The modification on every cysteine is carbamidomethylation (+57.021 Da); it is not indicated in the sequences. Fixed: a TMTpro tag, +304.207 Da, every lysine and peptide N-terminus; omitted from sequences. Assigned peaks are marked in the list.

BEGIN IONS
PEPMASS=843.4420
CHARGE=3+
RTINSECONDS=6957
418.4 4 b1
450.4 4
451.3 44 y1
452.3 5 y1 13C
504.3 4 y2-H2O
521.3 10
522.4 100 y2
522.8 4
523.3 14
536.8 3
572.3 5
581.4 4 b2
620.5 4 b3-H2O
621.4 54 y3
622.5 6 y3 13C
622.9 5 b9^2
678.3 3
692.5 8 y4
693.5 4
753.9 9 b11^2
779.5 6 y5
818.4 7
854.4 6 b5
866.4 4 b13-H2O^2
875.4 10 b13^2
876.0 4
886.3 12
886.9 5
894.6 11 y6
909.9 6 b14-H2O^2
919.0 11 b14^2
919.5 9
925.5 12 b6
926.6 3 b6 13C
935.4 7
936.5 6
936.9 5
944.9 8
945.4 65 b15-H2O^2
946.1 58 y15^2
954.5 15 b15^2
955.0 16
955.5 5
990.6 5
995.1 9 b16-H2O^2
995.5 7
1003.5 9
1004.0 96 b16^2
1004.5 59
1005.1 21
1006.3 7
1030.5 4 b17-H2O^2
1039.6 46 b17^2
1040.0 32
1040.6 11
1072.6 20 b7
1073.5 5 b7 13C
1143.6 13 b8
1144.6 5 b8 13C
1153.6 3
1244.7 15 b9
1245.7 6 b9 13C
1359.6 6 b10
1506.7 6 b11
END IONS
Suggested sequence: LYGSEAFATDFQDSAVAK (confidence 0.99)
Modified residues: only the fixed ones | Monoisotopic mass: 2527.3092 Da | Intensity explained: 71% | Bond coverage: 16 of 17 | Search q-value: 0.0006 | Measured neutral mass: 2527.304 Da

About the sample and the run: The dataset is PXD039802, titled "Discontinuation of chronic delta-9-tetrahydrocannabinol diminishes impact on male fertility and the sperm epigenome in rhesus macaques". Organism(s): Macaca mulatta. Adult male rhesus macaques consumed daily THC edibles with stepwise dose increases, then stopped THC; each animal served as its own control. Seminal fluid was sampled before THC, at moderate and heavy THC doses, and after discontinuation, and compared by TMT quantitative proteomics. Conditions of this sample: run type: fraction series; material: seminal fluid; mixed conditions: pre-THC, moderate THC, heavy THC and post-discontinuation samples plus pooled reference. Proteins were subjected to digestion with trypsin. The mass spectrometer used for acquisition was Orbitrap Fusion. Low-resolution MS/MS; allow 0.5 m/z on fragment masses.